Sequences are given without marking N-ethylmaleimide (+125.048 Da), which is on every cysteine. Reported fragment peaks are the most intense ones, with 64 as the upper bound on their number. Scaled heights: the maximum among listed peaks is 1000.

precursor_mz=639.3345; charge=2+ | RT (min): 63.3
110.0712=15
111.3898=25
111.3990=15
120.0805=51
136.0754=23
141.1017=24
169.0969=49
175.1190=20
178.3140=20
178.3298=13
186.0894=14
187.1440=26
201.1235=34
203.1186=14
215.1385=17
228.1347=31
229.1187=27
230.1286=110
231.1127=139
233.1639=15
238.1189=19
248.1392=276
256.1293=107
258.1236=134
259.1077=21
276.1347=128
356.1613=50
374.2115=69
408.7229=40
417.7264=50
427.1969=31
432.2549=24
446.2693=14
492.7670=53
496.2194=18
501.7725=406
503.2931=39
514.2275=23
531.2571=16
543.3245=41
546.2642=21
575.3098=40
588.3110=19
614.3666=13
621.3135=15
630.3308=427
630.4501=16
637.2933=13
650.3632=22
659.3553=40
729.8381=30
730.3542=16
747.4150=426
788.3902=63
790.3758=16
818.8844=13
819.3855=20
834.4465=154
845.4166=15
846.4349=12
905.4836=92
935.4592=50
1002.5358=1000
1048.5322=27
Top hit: QFPASPFASVAR
P(correct): 99%
Competing matches: nothing close
Molecular formula: C59H88N16O16; Monoisotopic mass: 1276.6564 Da; Precursor error: -1.5 ppm; Intensity explained: 79%; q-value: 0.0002; Precursor neutral mass: 1276.654 Da; Order not shown by the fragments: S9-A11
Assignments: y_10 = 1002.5358, parent-18^2 = 630.3308, y_7 = 747.4150, y_10^2 = 501.7725, a_2 = 248.1392, y_8 = 834.4465, b_2-18 = 258.1236, b_2 = 276.1347, int PAS = 256.1293, y_9 = 905.4836, y_7^2 = 374.2115, y_10-18^2 = 492.7670, immonium F = 120.0805, y_8^2 = 417.7264, b_3-17 = 356.1613, int PA = 169.0969, y_8-18^2 = 408.7229, y_11^2 = 575.3098, y_5 = 503.2931, b_4-17 = 427.1969, y_4 = 432.2549, int PA-28 = 141.1017, b_5-17 = 514.2275, y_6 = 650.3632, b_2-17 = 259.1077, y_1 = 175.1190, int PAS-18 = 238.1189, b_5 = 531.2571

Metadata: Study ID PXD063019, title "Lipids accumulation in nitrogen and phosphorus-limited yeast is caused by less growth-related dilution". The study's record names Yarrowia lipolytica and Rhodotorula toruloides. The sample: strain: IFO0880; material: cells; method: label-free data-dependent acquisition, Orbitrap Fusion Lumos. The proteins were cleaved with trypsin. Precursor fragmentation: HCD.